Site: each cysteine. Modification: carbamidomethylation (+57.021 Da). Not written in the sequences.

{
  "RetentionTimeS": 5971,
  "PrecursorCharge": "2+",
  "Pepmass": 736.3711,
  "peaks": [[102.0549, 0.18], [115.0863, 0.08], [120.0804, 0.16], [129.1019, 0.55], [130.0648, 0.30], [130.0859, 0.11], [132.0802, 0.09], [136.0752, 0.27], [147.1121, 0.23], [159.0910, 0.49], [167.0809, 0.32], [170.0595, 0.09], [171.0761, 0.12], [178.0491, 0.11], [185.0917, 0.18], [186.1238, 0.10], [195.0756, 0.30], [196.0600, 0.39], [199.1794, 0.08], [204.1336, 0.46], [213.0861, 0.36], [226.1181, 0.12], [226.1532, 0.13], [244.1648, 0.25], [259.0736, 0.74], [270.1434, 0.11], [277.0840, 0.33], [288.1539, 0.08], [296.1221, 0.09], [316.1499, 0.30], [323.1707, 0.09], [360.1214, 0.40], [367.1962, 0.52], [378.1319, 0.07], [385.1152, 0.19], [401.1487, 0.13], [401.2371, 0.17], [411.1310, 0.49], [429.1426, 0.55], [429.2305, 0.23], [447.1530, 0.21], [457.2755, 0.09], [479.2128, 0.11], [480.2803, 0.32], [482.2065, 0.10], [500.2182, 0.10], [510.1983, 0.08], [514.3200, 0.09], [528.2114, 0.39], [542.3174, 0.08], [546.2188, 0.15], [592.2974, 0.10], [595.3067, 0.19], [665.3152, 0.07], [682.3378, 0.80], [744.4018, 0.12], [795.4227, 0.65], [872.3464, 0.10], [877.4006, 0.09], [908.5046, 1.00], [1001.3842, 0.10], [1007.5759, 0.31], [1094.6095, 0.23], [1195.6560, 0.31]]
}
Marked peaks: [(908.5046, "y8"), (682.3378, "y6"), (259.0736, "b2-H2O"), (795.4227, "y7"), (129.1019, "y1-H2O"), (367.1962, "y3"), (204.1336, "y2"), (360.1214, "b3-H2O"), (213.0861, "b2-CH4SO"), (277.0840, "b2"), (480.2803, "y4"), (1007.5759, "y9"), (1195.6560, "y11"), (316.1499, "internal ISD"), (136.0752, "imm(Y)"), (1094.6095, "y10"), (147.1121, "y1"), (429.2305, "internal LISD"), (447.1530, "b4-H2O"), (595.3067, "y5"), (102.0549, "a1"), (401.2371, "internal TSVL"), (546.2188, "b5-H2O"), (479.2128, "internal SDLY"), (270.1434, "internal TSV-H2O"), (130.0859, "y1-NH3"), (186.1238, "y2-H2O"), (288.1539, "internal TSV"), (665.3152, "y6-NH3"), (378.1319, "b3")]
Sequence: EM(ox)TSVLISDLYGK - 99%
Precursor mass error: +0.0 ppm
Matched intensity: 61%
Backbone bonds with an ion: 11 of 12
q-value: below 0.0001
Precursor neutral mass: 1470.728 Da

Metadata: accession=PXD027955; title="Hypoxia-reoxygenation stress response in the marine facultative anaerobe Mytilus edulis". Source organism: Mytilus edulis. The sample: material: digestive gland mitochondria; extract: phosphoprotein enrichment; treatment: normoxic control. Digest: trypsin. Acquisition instrument: Q Exactive.